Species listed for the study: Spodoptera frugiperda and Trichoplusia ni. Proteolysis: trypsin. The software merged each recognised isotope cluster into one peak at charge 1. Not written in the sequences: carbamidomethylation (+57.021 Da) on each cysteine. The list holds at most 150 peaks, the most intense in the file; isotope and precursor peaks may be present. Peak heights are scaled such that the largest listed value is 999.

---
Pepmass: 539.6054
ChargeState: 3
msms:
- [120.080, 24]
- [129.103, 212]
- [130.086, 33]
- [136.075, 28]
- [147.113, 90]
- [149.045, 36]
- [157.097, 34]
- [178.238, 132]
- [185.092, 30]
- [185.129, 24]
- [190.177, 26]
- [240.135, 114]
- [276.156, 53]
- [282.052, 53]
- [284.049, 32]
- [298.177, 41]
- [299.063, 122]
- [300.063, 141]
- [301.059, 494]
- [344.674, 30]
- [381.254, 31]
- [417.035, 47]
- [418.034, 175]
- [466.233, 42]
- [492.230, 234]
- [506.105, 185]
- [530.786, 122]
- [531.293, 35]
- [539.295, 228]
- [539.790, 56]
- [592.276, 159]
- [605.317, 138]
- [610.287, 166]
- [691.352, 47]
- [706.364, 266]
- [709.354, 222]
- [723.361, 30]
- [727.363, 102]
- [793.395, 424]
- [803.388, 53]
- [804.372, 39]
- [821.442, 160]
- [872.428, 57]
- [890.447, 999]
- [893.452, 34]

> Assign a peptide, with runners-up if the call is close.
1. EDGKPTVPSTISEEK, 99%

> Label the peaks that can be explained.
147.113	y1
276.156	y2
492.230	y4
605.317	y5
706.364	y6
793.395	y7
890.447	y8
727.363	b7
129.103	y1-H2O
130.086	y1-NH3
872.428	y8-H2O
610.287	b6-H2O
709.354	b7-H2O
157.097	internal PS-CO
185.092	internal PS
298.177	internal PTV

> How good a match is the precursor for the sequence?
The error is +0.2 ppm relative to the theoretical m/z of 539.6053.